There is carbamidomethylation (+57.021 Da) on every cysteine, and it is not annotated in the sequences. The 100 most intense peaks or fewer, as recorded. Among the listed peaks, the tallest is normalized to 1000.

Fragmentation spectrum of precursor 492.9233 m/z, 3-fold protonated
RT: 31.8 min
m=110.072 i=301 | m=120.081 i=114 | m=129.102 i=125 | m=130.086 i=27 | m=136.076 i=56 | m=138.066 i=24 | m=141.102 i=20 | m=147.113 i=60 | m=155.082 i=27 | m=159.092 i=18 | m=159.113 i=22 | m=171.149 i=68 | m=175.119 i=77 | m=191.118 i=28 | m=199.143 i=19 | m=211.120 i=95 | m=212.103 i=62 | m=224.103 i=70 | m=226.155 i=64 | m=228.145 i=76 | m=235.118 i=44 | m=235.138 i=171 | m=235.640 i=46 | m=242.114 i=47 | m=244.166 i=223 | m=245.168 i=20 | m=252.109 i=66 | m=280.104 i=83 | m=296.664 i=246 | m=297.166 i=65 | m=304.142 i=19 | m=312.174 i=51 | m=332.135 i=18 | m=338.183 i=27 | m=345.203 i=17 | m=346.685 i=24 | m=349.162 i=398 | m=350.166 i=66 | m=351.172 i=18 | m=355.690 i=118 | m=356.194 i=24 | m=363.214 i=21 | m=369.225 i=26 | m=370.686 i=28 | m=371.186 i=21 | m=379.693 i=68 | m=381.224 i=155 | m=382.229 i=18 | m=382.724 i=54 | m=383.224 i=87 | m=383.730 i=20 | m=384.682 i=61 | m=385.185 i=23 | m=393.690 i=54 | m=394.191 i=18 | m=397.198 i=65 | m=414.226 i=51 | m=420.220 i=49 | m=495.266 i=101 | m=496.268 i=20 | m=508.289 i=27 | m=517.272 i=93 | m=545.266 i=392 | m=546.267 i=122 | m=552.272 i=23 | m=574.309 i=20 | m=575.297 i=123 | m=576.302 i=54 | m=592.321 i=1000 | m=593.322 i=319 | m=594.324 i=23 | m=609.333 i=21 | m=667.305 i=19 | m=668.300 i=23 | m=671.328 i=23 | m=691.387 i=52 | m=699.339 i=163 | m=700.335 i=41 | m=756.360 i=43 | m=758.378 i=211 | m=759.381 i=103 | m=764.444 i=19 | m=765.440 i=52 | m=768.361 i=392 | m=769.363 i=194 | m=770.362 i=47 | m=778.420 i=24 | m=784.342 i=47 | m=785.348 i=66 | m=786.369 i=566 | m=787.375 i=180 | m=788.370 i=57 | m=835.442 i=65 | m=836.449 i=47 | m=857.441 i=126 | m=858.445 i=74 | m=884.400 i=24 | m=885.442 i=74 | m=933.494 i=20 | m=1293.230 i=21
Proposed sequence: ARWMPGSVPNHPK
Confidence: 0.99
Molecular formula: C66H101N21O16S
Monoisotopic mass: 1475.7456 Da
Precursor mass error: +1.7 ppm
Share of listed intensity explained: 79%
Bonds covered: 11 of 12
Protein's organism: Homo sapiens
Neutral mass: 1475.748 Da
Residues whose order the peaks leave open: A1-R2
Fragment annotation: 110.07 [immonium H]; 129.10 [y1-H2O+]; 130.09 [y1-NH3+]; 147.11 [y1+]; 155.08 [PG internal]; 159.09 [immonium W]; 191.12 [y3++]; 211.12 [b2-NH3+]; 212.10 [PN internal]; 224.10 [PGS-H2O internal]; 226.16 [y2-H2O+]; 228.15 [b2+]; 235.12 [HP internal]; 242.11 [PGS internal]; 244.17 [y2+]; 245.17 [y2+ 13C]; 252.11 [NH internal]; 296.66 [y5++]; 297.17 [y5++ 13C]; 349.16 [PNH internal]; 350.17 [PNH internal 13C]; 351.17 [PNH internal 13C2]; 363.21 [y3-H2O+]; 381.22 [y3+]; 382.23 [y3+ 13C]; 384.68 [b7-H2O++]; 385.19 [b7-H2O++ 13C]; 393.69 [b7++]; 394.19 [b7++ 13C]; 397.20 [b3-NH3+]; 414.23 [b3+]; 495.27 [y4+]; 496.27 [y4+ 13C]; 517.27 [a4+]; 545.27 [b4+]; 546.27 [b4+ 13C]; 575.30 [y5-NH3+]; 576.30 [y5-NH3+ 13C]; 592.32 [y5+]; 593.32 [y5+ 13C]; 594.32 [y5+ 13C2]; 691.39 [y6+]; 699.34 [b6+]; 758.38 [a7+]; 759.38 [a7+ 13C]; 768.36 [b7-H2O+]; 769.36 [b7-H2O+ 13C]; 770.36 [b7-H2O+ 13C2]; 778.42 [y7+]; 786.37 [b7+]; 787.38 [b7+ 13C]; 835.44 [y8+]; 836.45 [y8+ 13C]; 857.44 [a8+]; 858.45 [a8+ 13C]; 885.44 [b8+]

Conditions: Derived from Homo sapiens. The protein sample was treated with trypsin for digestion. Fragmentation = HCD.